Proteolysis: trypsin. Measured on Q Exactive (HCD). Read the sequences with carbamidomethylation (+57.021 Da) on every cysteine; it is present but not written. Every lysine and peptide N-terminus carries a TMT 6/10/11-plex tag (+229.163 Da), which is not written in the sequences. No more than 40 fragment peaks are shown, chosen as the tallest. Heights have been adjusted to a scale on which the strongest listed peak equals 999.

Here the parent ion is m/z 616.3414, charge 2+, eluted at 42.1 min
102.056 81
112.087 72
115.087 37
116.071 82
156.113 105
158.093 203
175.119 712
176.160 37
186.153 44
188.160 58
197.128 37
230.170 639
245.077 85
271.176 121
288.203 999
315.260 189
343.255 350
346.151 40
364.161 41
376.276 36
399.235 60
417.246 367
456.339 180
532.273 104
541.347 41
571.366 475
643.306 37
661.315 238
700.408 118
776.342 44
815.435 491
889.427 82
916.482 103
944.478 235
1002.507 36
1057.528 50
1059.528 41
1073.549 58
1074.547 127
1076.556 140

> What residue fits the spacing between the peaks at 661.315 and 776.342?
The interval measures 115.027 and matches aspartate (D), residue mass 115.027.

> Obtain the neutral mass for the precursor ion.
Neutral mass = 2 × (m/z − 1.00728) = 1230.668 Da.

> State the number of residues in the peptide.
Its length is 8 residues.

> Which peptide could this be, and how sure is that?
LLDEDEIR
Chance of being right: 0.99
Runners-up: -

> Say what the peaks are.
y(1): 175.119
y(2): 288.203
y(3): 417.246
y(4): 532.273
y(5): 661.315
y(6): 776.342
y(7): 889.427
b(1): 343.255
b(2): 456.339
b(3): 571.366
b(4): 700.408
b(5): 815.435
b(6): 944.478
y(1)-NH3: 158.093
y(2)-NH3: 271.176
y(3)-H2O: 399.235
y(5)-H2O: 643.306
a(1): 315.260
a(6): 916.482
internal DE: 245.077
E immonium: 102.056
R-NH3 immonium: 112.087
intact tag: 230.170

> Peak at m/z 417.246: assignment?
The identity of the m/z 417.246 peak is y(3): the last 3 residues (EIR), charge 1+.

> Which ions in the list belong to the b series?
b1, b2, b3, b4, b5 and b6.